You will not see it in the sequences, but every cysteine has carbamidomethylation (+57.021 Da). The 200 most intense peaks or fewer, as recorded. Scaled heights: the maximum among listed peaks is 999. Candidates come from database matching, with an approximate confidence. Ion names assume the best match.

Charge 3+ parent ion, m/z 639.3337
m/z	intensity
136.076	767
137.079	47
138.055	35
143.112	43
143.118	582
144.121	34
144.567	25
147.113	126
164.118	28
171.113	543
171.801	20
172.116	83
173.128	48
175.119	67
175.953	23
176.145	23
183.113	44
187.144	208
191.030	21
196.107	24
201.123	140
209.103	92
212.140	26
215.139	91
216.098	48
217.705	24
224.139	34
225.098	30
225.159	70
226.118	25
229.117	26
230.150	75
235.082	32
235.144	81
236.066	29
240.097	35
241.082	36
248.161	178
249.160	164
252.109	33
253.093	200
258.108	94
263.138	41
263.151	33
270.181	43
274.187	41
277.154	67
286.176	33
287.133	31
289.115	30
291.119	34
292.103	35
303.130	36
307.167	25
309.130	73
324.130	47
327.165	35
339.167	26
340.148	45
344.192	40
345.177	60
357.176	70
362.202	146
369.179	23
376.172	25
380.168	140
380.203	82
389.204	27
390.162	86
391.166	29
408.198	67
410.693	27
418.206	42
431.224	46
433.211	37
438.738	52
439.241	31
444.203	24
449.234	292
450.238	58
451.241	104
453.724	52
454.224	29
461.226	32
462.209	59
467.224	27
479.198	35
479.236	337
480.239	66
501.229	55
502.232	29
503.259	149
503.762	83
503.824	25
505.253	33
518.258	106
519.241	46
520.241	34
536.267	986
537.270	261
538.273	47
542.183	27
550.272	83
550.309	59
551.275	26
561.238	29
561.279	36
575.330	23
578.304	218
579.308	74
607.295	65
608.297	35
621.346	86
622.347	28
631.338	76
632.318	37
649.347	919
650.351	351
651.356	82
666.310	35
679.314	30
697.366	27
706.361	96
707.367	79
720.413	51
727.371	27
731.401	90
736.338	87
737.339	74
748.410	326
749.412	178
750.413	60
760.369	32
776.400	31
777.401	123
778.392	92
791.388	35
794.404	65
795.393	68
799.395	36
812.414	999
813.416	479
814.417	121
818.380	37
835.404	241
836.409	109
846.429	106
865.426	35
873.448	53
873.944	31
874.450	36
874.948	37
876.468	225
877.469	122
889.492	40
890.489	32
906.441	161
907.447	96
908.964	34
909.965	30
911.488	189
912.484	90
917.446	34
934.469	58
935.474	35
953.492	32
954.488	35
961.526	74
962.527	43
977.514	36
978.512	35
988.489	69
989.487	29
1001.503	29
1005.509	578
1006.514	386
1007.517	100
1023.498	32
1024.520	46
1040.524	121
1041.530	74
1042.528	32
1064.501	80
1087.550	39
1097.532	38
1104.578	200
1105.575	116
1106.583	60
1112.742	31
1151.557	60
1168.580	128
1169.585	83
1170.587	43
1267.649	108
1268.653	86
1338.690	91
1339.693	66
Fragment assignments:
mz,ion
147.113,y1
248.161,y2
362.202,y3
449.234,y4
536.267,y5
812.414,y7
911.488,y8
1040.524,y9
1168.580,y10
1338.690,y12
795.393,y14(2+)
873.448,y16(2+)
908.964,y17(2+)
171.113,b2
270.181,b3
578.304,b6
649.347,b7
748.410,b8
876.468,b9
438.738,b9(2+)
1005.509,b10
503.259,b10(2+)
1104.578,b11
1267.649,b12
230.150,y2-H2O
344.192,y3-H2O
345.177,y3-NH3
431.224,y4-H2O
518.258,y5-H2O
519.241,y5-NH3
794.404,y7-H2O
1023.498,y9-NH3
1151.557,y10-NH3
561.279,b6-NH3
632.318,b7-NH3
988.489,b10-NH3
1087.550,b11-NH3
143.118,a2
550.309,a6
621.346,a7
720.413,a8
977.514,a10
173.128,int. LS-CO
183.113,int. LS-H2O
201.123,int. LS
209.103,int. HA
216.098,int. NT
229.117,int. EV
235.144,int. VY-CO
240.097,int. QE-H2O
249.160,int. YL-CO
252.109,int. NH
258.108,int. QE
263.138,int. VY
277.154,int. YL
289.115,int. SSN
303.130,int. SNT
309.130,int. GNH
339.167,int. VQE-H2O
357.176,int. VQE
380.168,int. GNHA
390.162,int. SSNT
408.198,int. VGNH
520.241,int. QEVY
136.076,immonium Y
137.079,immonium Y iso1
144.121,a2 iso1
172.116,b2 iso1
391.166,int. SSNT iso1
439.241,b9(2+) iso1
450.238,y4 iso1
503.762,b10(2+) iso1
537.270,y5 iso1
538.273,y5 iso2
579.308,b6 iso1
622.347,a7 iso1
650.351,b7 iso1
651.356,b7 iso2
749.412,b8 iso1
750.413,b8 iso2
813.416,y7 iso1
814.417,y7 iso2
873.944,y16(2+) iso1
874.450,y16(2+) iso2
874.948,y16(2+) iso3
877.469,b9 iso1
912.484,y8 iso1
978.512,a10 iso1
989.487,b10-NH3 iso1
1006.514,b10 iso1
1007.517,b10 iso2
1041.530,y9 iso1
1042.528,y9 iso2
1105.575,b11 iso1
1106.583,b11 iso2
1169.585,y10 iso1
1170.587,y10 iso2
1268.653,b12 iso1
1339.693,y12 iso1
Peptide: VAVGNHAVQEVYLSSNTK (99%)
Theoretical neutral mass: 1914.9799 Da
Error: -0.3 ppm
Share of listed intensity explained: 72%

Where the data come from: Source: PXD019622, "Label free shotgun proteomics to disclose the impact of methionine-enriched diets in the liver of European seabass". The specimen is from Dicentrarchus labrax. Experimental condition: material: liver; time: 85 days of feeding. The digesting enzyme was trypsin. Run on Q Exactive.